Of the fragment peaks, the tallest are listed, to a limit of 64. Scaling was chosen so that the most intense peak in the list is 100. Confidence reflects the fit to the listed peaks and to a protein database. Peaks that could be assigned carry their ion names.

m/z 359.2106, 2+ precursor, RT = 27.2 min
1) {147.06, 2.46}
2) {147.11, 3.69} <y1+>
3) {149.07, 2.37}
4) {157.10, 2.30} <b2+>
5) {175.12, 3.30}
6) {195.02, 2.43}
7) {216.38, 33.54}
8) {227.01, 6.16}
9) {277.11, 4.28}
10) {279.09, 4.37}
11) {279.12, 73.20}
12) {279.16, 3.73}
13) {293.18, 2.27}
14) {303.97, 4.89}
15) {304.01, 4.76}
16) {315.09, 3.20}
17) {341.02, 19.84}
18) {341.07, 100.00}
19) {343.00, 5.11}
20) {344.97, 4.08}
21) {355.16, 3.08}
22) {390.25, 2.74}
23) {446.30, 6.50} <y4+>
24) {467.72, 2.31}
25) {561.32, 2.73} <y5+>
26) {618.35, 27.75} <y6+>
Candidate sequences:
1) VGDLSVK - 0.90
Mods: none | Error: -0.3 ppm | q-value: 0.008 | From protein: SEC14-like lipid-binding 8 (sec14l8, A2BIR0) | Species: Danio rerio | Neutral mass: 716.407 Da | Order not fixed by the main ion series: L4-V6

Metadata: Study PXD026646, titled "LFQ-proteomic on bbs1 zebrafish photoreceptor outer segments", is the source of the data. Sample: Danio rerio. Experimental condition: material: photoreceptor outer segments (retina); genotype: wild type sibling; time: adult, 5 months; extract: sucrose gradient enriched outer segments. Digestion of the proteins employed trypsin. Run on Q Exactive HF, fragmented with HCD.